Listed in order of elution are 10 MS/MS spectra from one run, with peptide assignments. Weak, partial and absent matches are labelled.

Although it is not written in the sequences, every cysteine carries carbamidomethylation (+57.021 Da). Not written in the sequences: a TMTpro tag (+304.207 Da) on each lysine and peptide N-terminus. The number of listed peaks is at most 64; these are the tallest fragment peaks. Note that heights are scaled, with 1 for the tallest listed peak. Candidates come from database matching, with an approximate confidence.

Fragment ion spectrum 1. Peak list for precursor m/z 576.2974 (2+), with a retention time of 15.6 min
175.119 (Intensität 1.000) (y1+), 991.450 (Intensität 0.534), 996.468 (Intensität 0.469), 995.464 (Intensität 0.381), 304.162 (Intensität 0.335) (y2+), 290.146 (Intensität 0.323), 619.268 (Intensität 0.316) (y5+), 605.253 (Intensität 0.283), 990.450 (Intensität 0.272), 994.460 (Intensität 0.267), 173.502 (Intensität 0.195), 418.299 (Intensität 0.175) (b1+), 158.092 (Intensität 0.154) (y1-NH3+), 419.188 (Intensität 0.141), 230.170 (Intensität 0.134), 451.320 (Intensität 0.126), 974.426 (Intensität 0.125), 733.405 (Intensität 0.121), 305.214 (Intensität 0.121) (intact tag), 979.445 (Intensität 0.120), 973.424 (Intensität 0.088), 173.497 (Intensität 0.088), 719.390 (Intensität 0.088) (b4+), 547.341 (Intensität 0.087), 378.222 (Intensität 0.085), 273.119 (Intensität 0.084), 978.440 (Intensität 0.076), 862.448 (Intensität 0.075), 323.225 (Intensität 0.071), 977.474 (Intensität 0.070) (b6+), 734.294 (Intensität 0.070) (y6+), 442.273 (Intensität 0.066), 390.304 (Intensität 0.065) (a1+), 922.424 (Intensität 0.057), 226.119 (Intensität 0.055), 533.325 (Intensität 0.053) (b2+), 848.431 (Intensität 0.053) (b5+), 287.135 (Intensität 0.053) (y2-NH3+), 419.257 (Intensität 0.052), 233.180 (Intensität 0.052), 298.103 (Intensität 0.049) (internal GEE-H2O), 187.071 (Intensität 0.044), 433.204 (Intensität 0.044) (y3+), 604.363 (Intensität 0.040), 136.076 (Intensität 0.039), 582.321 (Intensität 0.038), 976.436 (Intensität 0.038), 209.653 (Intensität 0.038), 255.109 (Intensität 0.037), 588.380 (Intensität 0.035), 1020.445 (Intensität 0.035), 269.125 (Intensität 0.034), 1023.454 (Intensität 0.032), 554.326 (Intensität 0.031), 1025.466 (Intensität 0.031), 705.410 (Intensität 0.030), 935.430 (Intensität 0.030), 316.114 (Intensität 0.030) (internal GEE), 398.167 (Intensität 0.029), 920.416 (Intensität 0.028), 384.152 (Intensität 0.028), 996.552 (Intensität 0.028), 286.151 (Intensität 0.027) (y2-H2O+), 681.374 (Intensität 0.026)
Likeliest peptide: LDGEEER, 0.65; else something unlisted, 0.35
Precursor neutral mass: 1150.580 Da

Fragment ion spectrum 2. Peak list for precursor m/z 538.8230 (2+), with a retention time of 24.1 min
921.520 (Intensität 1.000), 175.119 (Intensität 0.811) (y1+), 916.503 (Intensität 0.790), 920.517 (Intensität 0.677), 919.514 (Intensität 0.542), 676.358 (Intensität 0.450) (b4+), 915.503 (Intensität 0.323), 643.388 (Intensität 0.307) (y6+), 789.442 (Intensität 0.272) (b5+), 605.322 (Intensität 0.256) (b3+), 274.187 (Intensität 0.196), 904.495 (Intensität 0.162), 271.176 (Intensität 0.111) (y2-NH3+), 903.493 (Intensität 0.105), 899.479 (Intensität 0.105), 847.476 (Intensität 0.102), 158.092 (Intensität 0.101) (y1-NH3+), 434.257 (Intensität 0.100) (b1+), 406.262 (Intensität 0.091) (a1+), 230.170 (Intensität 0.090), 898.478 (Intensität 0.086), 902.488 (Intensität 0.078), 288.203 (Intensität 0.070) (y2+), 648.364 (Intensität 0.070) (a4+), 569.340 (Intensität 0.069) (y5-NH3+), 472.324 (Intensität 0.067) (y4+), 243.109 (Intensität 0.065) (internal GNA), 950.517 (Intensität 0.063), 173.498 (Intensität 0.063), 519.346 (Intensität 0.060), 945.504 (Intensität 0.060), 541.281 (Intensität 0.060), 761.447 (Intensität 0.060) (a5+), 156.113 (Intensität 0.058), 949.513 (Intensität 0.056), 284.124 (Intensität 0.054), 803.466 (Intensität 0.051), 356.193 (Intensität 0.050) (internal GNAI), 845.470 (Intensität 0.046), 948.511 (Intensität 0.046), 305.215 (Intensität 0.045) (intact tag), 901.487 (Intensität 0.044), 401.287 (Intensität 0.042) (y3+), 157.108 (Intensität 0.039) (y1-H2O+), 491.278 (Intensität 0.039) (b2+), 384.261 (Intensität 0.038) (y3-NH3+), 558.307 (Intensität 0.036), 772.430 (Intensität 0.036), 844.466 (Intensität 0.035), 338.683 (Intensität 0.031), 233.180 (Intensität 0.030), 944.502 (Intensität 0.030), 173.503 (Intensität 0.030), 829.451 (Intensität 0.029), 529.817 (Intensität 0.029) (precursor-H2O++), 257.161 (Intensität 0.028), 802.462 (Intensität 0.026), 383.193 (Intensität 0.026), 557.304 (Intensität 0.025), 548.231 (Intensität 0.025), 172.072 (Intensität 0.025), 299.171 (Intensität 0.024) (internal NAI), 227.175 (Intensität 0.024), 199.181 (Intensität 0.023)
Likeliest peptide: EGNAIIR, 0.30; else something unlisted, 0.70
Precursor neutral mass: 1075.631 Da

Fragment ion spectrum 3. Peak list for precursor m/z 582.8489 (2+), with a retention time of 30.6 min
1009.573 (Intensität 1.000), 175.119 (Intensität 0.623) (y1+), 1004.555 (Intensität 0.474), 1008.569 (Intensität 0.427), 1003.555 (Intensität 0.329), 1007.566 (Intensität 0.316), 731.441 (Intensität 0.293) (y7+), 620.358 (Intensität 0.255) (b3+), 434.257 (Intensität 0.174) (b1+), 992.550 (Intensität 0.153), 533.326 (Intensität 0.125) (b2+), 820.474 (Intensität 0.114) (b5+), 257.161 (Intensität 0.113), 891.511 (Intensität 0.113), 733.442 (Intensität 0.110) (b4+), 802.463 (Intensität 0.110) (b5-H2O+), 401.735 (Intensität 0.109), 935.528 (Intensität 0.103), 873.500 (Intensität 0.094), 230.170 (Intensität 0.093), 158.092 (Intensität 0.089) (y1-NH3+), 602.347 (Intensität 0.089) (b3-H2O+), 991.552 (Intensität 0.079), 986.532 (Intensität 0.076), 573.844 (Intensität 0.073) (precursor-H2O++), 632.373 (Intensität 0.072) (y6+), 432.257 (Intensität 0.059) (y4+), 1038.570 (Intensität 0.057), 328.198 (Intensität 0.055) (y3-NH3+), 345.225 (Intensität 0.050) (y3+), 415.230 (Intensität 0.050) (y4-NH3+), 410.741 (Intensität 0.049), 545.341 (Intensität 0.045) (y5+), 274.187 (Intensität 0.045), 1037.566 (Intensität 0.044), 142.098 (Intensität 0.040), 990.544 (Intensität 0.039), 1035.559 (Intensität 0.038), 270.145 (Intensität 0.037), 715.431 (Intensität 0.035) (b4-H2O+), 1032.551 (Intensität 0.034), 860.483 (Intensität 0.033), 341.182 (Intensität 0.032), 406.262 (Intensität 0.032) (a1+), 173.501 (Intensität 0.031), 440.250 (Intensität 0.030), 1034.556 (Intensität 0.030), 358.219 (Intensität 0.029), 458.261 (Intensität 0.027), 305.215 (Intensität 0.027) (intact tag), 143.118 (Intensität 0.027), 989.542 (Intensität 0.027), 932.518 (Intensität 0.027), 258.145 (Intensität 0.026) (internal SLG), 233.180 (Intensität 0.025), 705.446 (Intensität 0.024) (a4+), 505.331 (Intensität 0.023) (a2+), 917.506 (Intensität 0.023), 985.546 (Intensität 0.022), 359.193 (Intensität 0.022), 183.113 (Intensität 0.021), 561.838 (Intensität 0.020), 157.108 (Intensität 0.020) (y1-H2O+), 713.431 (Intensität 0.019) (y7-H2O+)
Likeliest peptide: EVSLSLGR, 0.60; else something unlisted, 0.40
Precursor neutral mass: 1163.683 Da

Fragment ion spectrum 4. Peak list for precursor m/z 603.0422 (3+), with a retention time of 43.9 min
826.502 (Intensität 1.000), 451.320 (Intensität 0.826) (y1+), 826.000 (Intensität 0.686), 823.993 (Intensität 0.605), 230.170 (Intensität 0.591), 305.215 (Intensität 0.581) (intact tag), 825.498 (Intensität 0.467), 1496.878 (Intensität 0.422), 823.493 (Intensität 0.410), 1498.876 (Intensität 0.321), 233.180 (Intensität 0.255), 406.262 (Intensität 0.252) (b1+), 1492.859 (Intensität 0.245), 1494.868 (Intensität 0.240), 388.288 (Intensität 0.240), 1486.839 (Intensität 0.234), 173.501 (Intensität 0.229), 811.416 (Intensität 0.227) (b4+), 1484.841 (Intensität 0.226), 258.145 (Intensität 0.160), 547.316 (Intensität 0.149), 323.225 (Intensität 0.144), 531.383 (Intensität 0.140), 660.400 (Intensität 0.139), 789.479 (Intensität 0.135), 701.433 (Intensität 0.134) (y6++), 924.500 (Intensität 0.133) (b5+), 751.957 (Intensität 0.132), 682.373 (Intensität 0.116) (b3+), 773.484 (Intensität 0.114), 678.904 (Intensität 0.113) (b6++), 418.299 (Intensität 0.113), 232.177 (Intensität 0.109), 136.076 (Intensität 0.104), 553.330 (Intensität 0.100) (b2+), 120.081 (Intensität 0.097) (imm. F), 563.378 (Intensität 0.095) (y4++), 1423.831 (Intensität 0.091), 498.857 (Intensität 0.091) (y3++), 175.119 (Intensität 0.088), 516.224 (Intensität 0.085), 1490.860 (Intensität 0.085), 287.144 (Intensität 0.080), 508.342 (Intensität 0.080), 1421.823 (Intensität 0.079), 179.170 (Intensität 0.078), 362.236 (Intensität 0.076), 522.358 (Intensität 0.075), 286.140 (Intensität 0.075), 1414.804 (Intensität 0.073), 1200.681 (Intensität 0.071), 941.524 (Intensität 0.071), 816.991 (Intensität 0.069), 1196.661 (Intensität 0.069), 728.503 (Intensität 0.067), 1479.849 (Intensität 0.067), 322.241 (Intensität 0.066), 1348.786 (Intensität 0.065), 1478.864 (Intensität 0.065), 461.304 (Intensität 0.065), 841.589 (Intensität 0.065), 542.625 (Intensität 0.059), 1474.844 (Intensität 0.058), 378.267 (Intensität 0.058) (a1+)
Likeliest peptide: TFEELKK, 0.90
Precursor mass error: -1.4 ppm
Bonds covered: 6 of 6
Source protein: Cell division cycle 5-like protein (Cdc5l, O08837)
Residues: 751-757
Precursor neutral mass: 1806.105 Da

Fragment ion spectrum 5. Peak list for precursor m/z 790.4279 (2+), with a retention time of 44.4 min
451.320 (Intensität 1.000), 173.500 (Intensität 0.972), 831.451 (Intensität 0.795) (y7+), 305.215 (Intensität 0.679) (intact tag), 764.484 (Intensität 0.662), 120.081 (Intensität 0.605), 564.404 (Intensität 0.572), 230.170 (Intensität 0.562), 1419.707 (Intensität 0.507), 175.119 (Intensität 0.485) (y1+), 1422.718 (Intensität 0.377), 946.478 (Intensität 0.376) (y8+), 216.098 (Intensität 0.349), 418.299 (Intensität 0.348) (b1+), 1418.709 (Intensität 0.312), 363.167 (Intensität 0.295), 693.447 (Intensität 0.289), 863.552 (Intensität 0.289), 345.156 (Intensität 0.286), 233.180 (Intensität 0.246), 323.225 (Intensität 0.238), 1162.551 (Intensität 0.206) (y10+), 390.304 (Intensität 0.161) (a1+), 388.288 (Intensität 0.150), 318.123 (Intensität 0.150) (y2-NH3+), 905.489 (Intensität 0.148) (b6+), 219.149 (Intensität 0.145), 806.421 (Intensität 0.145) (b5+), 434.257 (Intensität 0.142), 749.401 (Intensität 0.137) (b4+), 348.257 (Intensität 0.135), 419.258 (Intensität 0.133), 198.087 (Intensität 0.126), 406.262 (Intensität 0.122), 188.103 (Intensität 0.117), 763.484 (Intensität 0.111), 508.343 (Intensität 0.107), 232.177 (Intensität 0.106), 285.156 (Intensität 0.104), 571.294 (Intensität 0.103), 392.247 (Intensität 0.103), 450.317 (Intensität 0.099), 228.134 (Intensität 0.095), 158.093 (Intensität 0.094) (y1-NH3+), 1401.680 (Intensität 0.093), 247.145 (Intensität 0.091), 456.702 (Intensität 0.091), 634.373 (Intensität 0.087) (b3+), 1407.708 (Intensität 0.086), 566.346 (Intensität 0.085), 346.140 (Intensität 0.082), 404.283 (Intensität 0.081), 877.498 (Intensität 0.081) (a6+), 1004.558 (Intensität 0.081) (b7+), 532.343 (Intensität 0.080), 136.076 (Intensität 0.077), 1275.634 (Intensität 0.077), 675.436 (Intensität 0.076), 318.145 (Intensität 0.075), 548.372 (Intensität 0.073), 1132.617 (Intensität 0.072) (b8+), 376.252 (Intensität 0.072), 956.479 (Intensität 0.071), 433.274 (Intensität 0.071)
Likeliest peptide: ITDDGVVQICR, 0.95
Precursor mass error: +3.3 ppm
Bonds covered: 8 of 10
Source protein: Similar to F-box and leucine-rich repeat protein 2 (Predicted), isoform CRA_a (Fbxl2, A6I3N0)
Residues: 264-274
Precursor neutral mass: 1578.841 Da

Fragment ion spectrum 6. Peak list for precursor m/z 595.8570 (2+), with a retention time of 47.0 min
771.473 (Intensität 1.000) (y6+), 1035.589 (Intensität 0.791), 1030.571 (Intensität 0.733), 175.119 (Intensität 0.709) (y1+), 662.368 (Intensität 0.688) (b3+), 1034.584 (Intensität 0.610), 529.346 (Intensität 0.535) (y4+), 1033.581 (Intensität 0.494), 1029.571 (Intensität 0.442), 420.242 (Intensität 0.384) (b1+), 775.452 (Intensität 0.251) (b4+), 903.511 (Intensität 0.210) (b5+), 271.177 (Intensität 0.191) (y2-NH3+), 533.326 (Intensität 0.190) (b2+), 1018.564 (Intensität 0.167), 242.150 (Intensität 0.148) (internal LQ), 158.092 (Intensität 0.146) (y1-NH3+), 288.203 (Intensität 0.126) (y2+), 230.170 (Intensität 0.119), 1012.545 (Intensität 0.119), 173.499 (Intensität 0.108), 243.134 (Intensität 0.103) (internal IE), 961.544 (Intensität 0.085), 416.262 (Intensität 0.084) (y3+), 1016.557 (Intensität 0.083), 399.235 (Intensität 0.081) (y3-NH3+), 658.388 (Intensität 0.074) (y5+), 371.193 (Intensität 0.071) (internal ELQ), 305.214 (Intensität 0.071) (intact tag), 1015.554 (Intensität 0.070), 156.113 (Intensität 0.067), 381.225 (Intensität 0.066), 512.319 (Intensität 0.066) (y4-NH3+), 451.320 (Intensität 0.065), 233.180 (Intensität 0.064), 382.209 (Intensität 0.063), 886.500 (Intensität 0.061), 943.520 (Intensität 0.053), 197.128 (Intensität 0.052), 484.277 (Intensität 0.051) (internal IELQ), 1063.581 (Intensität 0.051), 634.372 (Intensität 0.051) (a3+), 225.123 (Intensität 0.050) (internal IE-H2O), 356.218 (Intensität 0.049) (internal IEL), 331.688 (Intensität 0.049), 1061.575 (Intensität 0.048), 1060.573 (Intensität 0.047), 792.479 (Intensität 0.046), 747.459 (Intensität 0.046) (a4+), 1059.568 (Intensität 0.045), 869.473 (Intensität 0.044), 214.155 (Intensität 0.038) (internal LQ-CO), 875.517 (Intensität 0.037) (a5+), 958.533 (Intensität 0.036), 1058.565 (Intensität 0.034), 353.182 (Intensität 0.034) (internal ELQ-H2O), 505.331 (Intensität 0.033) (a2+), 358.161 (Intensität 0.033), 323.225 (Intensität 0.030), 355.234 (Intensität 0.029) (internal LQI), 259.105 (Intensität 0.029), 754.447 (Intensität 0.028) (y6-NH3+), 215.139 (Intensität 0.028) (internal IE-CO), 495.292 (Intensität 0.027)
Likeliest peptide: DIELQIR, 0.90
Precursor mass error: +0.3 ppm
Bonds covered: 6 of 6
Source protein: Dynamin-1-like protein (Dnm1l, O35303)
Residues: 174-180
Precursor neutral mass: 1189.699 Da

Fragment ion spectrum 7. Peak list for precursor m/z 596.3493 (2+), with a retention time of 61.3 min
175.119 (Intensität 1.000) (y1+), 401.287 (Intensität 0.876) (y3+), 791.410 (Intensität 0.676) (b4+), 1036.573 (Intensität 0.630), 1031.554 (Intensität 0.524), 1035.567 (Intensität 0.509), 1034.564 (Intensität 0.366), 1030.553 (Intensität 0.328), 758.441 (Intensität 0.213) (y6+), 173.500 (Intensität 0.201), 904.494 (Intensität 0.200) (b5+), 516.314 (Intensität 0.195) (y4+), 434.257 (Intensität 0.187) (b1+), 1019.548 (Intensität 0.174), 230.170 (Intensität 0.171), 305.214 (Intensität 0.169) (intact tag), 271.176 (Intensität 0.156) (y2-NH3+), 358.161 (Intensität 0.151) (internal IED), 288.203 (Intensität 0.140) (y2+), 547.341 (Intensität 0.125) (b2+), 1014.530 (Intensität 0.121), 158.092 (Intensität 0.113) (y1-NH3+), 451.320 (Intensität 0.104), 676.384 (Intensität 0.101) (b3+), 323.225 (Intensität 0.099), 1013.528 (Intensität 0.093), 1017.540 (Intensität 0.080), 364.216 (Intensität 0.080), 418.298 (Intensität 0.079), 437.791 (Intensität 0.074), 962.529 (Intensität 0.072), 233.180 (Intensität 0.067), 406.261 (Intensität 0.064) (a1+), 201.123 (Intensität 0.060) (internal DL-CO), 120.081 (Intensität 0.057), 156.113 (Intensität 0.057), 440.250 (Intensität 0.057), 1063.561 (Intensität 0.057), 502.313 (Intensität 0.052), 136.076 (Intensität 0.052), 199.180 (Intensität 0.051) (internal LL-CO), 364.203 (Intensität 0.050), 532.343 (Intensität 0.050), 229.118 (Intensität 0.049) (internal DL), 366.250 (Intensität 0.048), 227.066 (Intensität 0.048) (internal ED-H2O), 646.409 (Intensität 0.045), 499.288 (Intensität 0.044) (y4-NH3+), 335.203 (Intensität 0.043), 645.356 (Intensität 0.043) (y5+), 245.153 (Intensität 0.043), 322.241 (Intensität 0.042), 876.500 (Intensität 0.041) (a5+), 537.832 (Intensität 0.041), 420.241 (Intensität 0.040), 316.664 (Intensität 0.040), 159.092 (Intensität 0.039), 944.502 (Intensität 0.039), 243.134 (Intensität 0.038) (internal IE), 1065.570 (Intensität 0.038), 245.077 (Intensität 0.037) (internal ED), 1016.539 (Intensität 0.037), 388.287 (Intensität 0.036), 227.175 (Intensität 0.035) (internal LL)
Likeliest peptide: EIEDLLR, 0.45; else ELEDLLR, 0.45
I/L variants: identical fragment masses.
Precursor neutral mass: 1190.684 Da

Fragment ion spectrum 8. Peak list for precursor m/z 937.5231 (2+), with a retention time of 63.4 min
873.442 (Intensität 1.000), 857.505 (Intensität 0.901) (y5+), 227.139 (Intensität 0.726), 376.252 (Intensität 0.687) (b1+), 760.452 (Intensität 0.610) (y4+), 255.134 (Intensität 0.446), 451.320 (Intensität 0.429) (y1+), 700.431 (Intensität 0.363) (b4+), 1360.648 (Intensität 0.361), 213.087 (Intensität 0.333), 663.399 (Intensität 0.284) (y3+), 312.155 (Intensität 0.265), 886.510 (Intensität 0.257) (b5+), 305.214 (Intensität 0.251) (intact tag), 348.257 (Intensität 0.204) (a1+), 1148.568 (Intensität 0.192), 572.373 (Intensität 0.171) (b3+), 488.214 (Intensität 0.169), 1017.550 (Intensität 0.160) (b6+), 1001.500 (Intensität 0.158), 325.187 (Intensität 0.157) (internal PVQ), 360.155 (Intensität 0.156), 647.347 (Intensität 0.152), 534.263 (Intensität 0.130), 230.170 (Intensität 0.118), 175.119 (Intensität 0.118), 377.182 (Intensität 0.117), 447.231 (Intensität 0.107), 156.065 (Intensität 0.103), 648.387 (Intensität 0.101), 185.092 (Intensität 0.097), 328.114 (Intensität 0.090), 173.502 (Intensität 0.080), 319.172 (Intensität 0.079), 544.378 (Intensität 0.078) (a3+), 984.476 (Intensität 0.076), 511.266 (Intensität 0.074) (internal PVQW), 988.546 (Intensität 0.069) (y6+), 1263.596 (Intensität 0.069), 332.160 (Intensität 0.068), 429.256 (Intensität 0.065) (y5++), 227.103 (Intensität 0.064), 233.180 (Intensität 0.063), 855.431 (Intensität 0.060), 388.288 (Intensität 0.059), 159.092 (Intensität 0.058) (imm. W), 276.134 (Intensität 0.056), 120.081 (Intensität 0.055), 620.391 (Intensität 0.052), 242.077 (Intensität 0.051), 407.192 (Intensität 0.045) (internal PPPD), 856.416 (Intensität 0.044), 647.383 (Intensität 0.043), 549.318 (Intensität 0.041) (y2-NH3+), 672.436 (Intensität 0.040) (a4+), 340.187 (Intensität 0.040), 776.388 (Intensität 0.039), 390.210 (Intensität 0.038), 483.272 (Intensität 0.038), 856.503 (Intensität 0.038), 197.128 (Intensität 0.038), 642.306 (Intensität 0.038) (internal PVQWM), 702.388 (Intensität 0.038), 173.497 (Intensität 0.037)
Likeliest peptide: APVQWMPPPDK, 0.85; else something unlisted, 0.15
Precursor mass error: -5.4 ppm
Bonds covered: 8 of 10
Source protein: Potassium channel tetramerization domain containing 8 (Kctd8, A0ABK0LAW4)
Residues: 409-419
Precursor neutral mass: 1873.032 Da

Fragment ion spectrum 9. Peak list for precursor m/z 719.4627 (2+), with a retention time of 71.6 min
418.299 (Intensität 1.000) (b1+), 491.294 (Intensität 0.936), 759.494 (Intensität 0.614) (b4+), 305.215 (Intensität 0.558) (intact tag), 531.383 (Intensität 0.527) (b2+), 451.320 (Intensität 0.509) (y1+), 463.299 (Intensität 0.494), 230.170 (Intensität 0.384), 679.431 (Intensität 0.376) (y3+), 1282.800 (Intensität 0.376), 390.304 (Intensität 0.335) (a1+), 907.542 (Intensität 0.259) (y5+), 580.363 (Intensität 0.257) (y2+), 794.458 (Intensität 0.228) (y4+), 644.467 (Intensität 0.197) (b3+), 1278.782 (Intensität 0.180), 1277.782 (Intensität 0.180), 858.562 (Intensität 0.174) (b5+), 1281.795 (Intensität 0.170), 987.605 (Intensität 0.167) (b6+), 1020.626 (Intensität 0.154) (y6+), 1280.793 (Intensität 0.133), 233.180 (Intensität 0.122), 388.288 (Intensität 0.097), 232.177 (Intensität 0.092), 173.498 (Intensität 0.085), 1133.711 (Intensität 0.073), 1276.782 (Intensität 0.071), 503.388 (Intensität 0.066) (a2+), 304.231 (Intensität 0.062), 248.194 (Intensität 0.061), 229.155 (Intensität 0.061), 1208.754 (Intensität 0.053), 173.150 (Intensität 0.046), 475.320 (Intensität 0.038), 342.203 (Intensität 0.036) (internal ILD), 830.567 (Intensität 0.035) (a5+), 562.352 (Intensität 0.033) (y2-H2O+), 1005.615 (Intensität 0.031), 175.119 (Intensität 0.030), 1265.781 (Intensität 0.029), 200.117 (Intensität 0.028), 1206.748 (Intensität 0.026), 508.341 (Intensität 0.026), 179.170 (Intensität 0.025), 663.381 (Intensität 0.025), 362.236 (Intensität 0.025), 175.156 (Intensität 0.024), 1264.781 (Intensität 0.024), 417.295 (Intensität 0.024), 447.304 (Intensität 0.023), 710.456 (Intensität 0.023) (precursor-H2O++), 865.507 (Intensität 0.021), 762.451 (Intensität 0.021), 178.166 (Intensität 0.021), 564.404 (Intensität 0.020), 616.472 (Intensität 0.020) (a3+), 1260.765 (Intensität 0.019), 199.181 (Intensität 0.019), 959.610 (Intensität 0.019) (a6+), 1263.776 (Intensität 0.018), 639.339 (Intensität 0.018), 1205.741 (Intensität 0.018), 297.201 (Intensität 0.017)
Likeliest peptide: LILDVEK, 0.90
Precursor mass error: +0.6 ppm
Bonds covered: 6 of 6
Source protein: Vesicle amine transport 1-like (Vat1l, M0R3N4)
Residues: 374-380
Precursor neutral mass: 1436.911 Da

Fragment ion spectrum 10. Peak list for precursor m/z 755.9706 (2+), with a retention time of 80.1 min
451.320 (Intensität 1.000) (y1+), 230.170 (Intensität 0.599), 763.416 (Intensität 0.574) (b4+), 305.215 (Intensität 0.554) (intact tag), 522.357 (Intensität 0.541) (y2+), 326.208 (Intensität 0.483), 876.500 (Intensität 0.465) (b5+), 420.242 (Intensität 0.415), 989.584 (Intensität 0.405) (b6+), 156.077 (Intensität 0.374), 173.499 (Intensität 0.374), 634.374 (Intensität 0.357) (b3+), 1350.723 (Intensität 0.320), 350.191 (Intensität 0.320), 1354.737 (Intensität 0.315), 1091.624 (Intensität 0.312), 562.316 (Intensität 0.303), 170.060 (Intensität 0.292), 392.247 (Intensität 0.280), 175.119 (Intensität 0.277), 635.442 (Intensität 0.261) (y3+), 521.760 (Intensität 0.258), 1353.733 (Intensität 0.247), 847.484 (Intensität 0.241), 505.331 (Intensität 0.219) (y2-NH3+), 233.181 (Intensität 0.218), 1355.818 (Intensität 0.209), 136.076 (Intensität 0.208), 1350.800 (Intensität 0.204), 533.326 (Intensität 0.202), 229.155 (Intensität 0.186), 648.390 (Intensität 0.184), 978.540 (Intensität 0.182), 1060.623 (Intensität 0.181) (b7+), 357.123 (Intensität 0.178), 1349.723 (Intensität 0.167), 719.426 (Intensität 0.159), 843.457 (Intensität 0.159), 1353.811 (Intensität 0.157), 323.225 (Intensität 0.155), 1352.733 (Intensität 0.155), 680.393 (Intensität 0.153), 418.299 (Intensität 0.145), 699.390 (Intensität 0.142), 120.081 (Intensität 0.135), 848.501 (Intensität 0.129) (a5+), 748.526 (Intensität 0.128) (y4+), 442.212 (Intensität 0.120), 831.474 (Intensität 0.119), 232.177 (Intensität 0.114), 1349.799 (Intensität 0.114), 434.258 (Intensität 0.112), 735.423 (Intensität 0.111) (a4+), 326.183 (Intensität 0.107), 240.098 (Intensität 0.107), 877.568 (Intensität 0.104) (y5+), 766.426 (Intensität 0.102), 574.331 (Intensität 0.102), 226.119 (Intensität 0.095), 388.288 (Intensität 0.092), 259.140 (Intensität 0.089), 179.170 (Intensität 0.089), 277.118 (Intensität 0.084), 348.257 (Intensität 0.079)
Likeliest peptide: TDLELLAK, 0.70; else something unlisted, 0.30
Precursor neutral mass: 1509.927 Da

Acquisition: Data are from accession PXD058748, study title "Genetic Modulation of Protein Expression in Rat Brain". Organism: Rattus norvegicus. Brain proteomes of two parental rat strains and 29 HXB/BXH recombinant inbred strains were profiled by TMT-based proteomics to map genetic regulation of protein expression. Runs are fractions of pooled TMT-labelled samples, so individual strains are mixed within each run. Sample details: material: whole brain. Proteins were proteolysed with trypsin. Acquisition: HCD on Orbitrap Fusion.